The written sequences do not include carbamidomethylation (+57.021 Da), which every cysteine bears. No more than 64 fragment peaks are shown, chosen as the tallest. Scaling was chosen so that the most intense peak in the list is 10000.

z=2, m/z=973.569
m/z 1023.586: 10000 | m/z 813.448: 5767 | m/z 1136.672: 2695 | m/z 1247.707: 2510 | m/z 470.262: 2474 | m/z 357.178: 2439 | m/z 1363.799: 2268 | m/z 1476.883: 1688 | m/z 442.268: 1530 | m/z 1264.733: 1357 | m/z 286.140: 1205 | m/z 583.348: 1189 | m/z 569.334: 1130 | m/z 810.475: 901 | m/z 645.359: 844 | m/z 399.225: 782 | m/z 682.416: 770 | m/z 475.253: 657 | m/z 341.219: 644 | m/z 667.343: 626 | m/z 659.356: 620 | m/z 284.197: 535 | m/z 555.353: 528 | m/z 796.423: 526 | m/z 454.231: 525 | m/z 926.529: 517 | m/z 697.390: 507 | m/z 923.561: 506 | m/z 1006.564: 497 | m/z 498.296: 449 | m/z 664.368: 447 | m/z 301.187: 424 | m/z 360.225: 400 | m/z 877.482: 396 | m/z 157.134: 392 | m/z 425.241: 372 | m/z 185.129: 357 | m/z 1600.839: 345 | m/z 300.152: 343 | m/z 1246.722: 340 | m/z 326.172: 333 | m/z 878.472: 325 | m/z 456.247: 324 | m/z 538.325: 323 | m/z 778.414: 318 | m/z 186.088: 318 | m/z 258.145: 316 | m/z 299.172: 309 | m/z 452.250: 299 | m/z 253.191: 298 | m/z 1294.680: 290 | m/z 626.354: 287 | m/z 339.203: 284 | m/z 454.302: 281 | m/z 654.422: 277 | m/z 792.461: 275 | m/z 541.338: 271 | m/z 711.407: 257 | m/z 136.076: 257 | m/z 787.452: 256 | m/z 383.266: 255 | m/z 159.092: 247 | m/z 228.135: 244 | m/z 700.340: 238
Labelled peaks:
y3: 360.225
y4: 475.253
y6: 645.359
y8: 813.448
y9: 926.529
y10: 1023.586
y11: 1136.672
y12: 1264.733
y13: 1363.799
y14: 1476.883
b2: 185.129
b3: 300.152
b4: 357.178
b5: 470.262
b6: 583.348
b7: 682.416
b8: 810.475
b9: 923.561
y8-NH3: 796.423
y10-NH3: 1006.564
y12-H2O: 1246.722
y12-NH3: 1247.707
b5-H2O: 452.250
b8-H2O: 792.461
a2: 157.134
a5: 442.268
a6: 555.353
a7: 654.422
int. VQ: 228.135
int. GIL: 284.197
int. IDG: 286.140
int. QLP: 339.203
int. LVQ: 341.219
int. GILV: 383.266
int. IDGI: 399.225
int. PAGID: 454.231
int. ILVQ: 454.302
Proposed sequence: AIDGILVQLPLPAGIDNVK, very high, 99%
Chemical formula: C89H152N22O26
Calculated mass: 1945.1248 Da
Matched intensity: 82%
Source protein: Bifunctional protein FolD (folD, A0A7H8UJS9)
Location: 91-109
Species: Enterobacter cloacae
Observed mass: 1945.123 Da

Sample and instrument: The sample was prepared from Enterobacter cloacae. Conditions of this sample: strain: ATCC 23355; material: cell lysate; extract: streptavidin enrichment of click-labelled proteins. Proteolysis: trypsin. Data acquired on Q Exactive Plus. The software merged each recognised isotope cluster into one peak at charge 1.